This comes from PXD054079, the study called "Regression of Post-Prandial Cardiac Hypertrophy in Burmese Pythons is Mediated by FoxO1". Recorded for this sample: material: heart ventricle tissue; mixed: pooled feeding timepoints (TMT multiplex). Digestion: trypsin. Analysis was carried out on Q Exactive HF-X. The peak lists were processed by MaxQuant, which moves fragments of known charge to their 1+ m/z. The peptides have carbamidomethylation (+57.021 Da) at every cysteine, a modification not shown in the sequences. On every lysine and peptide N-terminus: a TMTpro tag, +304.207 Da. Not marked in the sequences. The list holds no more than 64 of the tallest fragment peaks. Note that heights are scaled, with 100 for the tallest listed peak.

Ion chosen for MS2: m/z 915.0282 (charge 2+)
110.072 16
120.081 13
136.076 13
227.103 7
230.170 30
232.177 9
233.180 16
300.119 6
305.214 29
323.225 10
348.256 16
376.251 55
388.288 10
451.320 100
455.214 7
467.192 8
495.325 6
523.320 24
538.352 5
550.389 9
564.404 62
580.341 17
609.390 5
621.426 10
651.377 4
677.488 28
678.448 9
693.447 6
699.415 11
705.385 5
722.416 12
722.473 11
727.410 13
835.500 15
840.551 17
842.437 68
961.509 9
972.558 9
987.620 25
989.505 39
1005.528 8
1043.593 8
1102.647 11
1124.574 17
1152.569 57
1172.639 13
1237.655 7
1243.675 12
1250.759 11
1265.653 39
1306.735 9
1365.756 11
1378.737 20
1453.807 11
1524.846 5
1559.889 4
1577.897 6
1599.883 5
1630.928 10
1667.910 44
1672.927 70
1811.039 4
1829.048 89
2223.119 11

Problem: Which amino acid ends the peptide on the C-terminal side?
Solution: Residue: lysine (K).

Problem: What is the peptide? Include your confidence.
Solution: AFGFDFYILK (prob. 99%)

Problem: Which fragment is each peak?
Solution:
451.320	y(1)
564.404	y(2)
677.488	y(3)
840.551	y(4)
987.620	y(5)
1102.647	y(6)
1306.735	y(8)
1453.807	y(9)
376.251	b(1)
523.320	b(2)
580.341	b(3)
727.410	b(4)
842.437	b(5)
989.505	b(6)
1152.569	b(7)
1265.653	b(8)
1378.737	b(9)
348.256	a(1)
495.325	a(2)
699.415	a(4)
961.509	a(6)
1124.574	a(7)
1237.655	a(8)
1829.048	prec
467.192	internal FGFD
120.081	imm F
136.076	imm Y
305.214	cleaved tag

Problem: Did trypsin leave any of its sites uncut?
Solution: No.

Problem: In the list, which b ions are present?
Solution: b1, b2, b3, b4, b5, b6, b7, b8 and b9.

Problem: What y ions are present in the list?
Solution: y1, y2, y3, y4, y5, y6, y8 and y9.

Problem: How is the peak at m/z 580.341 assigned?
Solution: Assignment for m/z 580.341: b(3), i.e. the first 3 residues (AFG), charge 1+.